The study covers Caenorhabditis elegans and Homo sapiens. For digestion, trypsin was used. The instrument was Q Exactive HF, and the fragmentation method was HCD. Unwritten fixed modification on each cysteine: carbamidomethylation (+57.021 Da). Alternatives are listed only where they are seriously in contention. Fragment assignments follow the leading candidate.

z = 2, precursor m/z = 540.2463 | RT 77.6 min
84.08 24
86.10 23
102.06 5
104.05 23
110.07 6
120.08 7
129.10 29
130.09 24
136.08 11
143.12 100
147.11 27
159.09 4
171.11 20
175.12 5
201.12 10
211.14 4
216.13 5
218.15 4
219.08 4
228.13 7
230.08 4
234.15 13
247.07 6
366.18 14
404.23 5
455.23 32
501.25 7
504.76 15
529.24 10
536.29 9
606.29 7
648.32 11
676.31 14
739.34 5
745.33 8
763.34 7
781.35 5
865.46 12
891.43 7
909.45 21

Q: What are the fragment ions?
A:
129.10 y1-H2O
147.11 y1
84.08 imm(K-NH3)
130.09 y1-NH3
86.10 imm(L/I)
104.05 imm(M)
201.12 y2-NH3
501.25 y4-H2O
606.29 y5
247.07 b2
404.23 y3
219.08 a2
218.15 y2
159.09 imm(W)

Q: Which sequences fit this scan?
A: MDNISDWAK
Certainty: secure

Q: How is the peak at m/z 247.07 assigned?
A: m/z 247.07 represents b2, namely the first 2 residues (MD), charge 1+.